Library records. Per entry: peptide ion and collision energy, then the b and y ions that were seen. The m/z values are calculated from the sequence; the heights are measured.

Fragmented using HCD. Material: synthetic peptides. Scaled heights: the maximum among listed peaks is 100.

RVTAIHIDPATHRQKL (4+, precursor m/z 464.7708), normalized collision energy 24
132.102:7% = y1
260.197:2% = y2
339.706:43% = b6^2
341.211:4% = y5^2
391.735:4% = y6^2
396.248:9% = b7^2
427.254:2% = y7^2
428.262:14% = b4
438.242:2% = b12^3
439.246:35% = y11^3
453.761:100% = b8^2
475.780:94% = y8^2
476.941:2% = y12^3
490.276:3% = b13^3
502.288:3% = b9^2
532.962:3% = b14^3
533.294:24% = y9^2
534.302:4% = y14^3
537.806:6% = b10^2
541.346:40% = b5
544.357:3% = y4
575.660:15% = b15^3
588.330:1% = b11^2
589.836:36% = y10^2
658.365:13% = y11^2
678.405:4% = b6
681.415:3% = y5
782.463:2% = y6
906.516:2% = b8
1065.580:1% = y9

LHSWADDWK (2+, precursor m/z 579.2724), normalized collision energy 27
147.113:9% = y1
251.150:89% = b2
298.153:2% = b5^2
333.192:58% = y2
338.182:14% = b3
448.219:8% = y3
522.730:60% = y8^2
524.262:2% = b4
563.246:4% = y4
595.299:3% = b5
634.283:9% = y5
710.326:4% = b6
820.362:19% = y6
825.353:25% = b7
907.394:100% = y7
1011.432:4% = b8
1044.453:2% = y8

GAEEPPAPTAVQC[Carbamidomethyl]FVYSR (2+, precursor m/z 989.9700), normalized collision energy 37
129.066:21% = b2
175.119:11% = y1
258.108:15% = b3
262.151:9% = y2
387.151:4% = b4
425.214:16% = y3
484.204:3% = b5
524.283:8% = y4
581.257:2% = b6
652.294:7% = b7
664.327:27% = y11^2
671.351:9% = y5
699.845:5% = y12^2
748.372:6% = y13^2
796.898:66% = y14^2
831.382:19% = y6
959.440:34% = y7
1058.509:20% = y8
1129.546:22% = y9
1230.594:18% = y10
1327.646:100% = y11
1398.683:27% = y12
1495.736:54% = y13
1592.789:34% = y14

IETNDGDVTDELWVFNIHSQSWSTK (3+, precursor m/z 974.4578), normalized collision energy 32
147.113:17% = y1
243.134:100% = b2
248.160:13% = y2
335.193:31% = y3
344.182:15% = b3
521.272:14% = y4
573.251:9% = b5
608.304:14% = y5
667.828:10% = y11^2
717.362:17% = y12^2
736.362:11% = y6
745.300:8% = b7
810.402:8% = y13^2
823.394:65% = y7
866.944:14% = y14^2
931.465:12% = y15^2
960.453:71% = y8
1039.503:21% = y17^2
1073.537:18% = y9
1187.580:40% = y10
1334.649:82% = y11
1433.717:48% = y12
1619.797:30% = y13

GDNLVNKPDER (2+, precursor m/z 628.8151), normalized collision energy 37
173.056:7% = b2
175.119:18% = y1
287.099:46% = b3
304.162:100% = y2
322.672:1% = y5^2
379.693:3% = y6^2
400.183:21% = b4
419.188:4% = y3
429.227:3% = y7^2
485.769:2% = y8^2
516.241:50% = y4
542.791:4% = y9^2
600.304:1% = y10^2
644.336:19% = y5
758.379:74% = y6
857.448:56% = y7
953.469:4% = b9
970.532:7% = y8
1084.575:2% = y9

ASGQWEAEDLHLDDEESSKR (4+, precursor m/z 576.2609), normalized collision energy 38
159.076:66% = b2
175.119:100% = y1
195.627:9% = y3^2
216.098:28% = b3
239.143:25% = y4^2
303.214:13% = y2
303.664:11% = y5^2
344.156:19% = b4
368.185:11% = y6^2
390.246:25% = y3
405.858:21% = y10^3
443.553:10% = y11^3
477.278:81% = y4
483.212:24% = y8^2
530.236:14% = b5
539.754:28% = y9^2
606.321:34% = y5
608.284:96% = y10^2
664.826:55% = y11^2
722.339:51% = y12^2
735.363:45% = y6
786.860:28% = y13^2
822.379:54% = y14^2
850.390:39% = y7
886.900:37% = y15^2
965.417:71% = y8
1078.501:79% = y9
1215.560:27% = y10

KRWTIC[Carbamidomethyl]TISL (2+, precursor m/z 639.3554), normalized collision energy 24
132.102:19% = y1
219.134:32% = y2
332.218:5% = y3
433.266:4% = y4
473.750:29% = b7^2
530.292:100% = b8^2
573.808:79% = b9^2
593.296:5% = y5
685.414:9% = b5
845.445:7% = b6
946.493:13% = b7
1059.577:35% = b8
1146.609:14% = b9

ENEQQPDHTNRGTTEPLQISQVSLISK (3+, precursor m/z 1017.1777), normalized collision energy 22
147.113:3% = y1
234.145:20% = y2
244.093:2% = b2
347.229:9% = y3
373.135:5% = b3
460.313:5% = y4
501.194:9% = b4
547.345:9% = y5
629.253:23% = b5
646.413:4% = y6
656.895:18% = y12^2
675.295:6% = b11^2
703.806:3% = b12^2
754.330:6% = b13^2
774.472:4% = y7
804.854:8% = b14^2
841.332:2% = b7
861.504:17% = y8
869.375:52% = b15^2
917.901:3% = b16^2
978.391:5% = b8
986.047:10% = y18^2
1036.571:13% = y19^2
1038.473:27% = b18^2
1095.015:23% = b19^2
1102.647:10% = y10
1105.100:21% = y20^2
1138.531:4% = b20^2
1162.614:3% = y21^2
1211.140:100% = y22^2
1252.094:9% = b22^2
1275.170:14% = y23^2
1295.610:4% = b23^2
1312.783:28% = y12
1339.199:2% = y24^2
1352.152:13% = b24^2
1403.720:3% = y25^2
1441.826:3% = y13
1452.210:3% = b26^2
1542.874:2% = y14
1737.742:2% = b15

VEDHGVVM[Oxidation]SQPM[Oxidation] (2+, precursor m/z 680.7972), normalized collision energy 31
166.053:11% = y1
229.118:1% = b2
263.106:100% = y2
344.145:1% = b3
391.165:1% = y3
442.203:1% = b8^2
478.197:1% = y4
481.204:2% = b4
485.719:1% = b9^2
509.228:1% = y9^2
538.226:6% = b5
549.748:1% = b10^2
598.274:1% = b11^2
625.232:1% = y5
637.294:13% = b6
724.300:1% = y6
736.362:12% = b7
883.398:7% = b8
970.430:3% = b9
1098.488:16% = b10

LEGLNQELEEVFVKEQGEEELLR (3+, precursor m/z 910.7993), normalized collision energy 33
175.119:29% = y1
243.134:62% = b2
300.155:91% = b3
401.287:10% = y3
413.239:5% = b4
527.282:11% = b5
530.330:13% = y4
615.820:44% = y10^2
655.341:7% = b6
659.372:13% = y5
665.354:13% = y11^2
738.888:34% = y12^2
784.384:14% = b7
788.415:33% = y6
788.422:33% = y13^2
845.436:51% = y7
852.944:35% = y14^2
917.465:43% = y15^2
973.495:38% = y8
974.007:62% = y16^2
1038.528:53% = y17^2
1102.537:100% = y9
1102.558:100% = y18^2
1155.553:8% = b10
1159.579:60% = y19^2
1216.121:9% = y20^2
1230.632:71% = y10
1244.632:50% = y21^2
1329.701:28% = y11
1476.769:42% = y12
1575.838:10% = y13

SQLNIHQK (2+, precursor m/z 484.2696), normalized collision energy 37
147.113:11% = y1
216.098:100% = b2
275.171:20% = y2
329.182:7% = b3
347.188:12% = b6^2
412.230:58% = y3
443.225:4% = b4
525.314:16% = y4
556.309:1% = b5
639.357:28% = y5
693.368:1% = b6
752.441:42% = y6

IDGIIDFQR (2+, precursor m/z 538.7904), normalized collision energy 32
175.119:8% = y1
229.118:26% = b2
286.140:49% = b3
303.178:2% = y2
339.682:1% = y5^2
399.224:8% = b4
450.246:31% = y3
565.273:37% = y4
678.357:100% = y5
791.441:8% = y6
848.462:71% = y7
963.489:58% = y8

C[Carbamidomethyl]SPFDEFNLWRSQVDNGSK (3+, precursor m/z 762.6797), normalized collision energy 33
147.113:21% = y1
234.145:7% = y2
248.070:35% = b2
291.166:10% = y3
345.123:3% = b3
405.209:31% = y4
520.236:12% = y5
588.791:5% = y10^2
619.305:4% = y6
702.355:14% = y12^2
775.889:17% = y13^2
834.395:4% = y8
840.410:35% = y14^2
897.924:50% = y15^2
971.458:61% = y16^2
990.496:13% = y9
1019.984:100% = y17^2
1176.576:10% = y10

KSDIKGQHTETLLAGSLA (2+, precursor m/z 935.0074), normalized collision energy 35
203.139:29% = y2
216.134:20% = b2
331.161:46% = b3
444.245:32% = b4
562.788:27% = b10^2
572.340:18% = b5
613.312:71% = b11^2
669.854:100% = b12^2
726.396:43% = b13^2
757.420:14% = b7
761.915:29% = b14^2
790.426:15% = b15^2
894.479:24% = b8
1124.569:16% = b10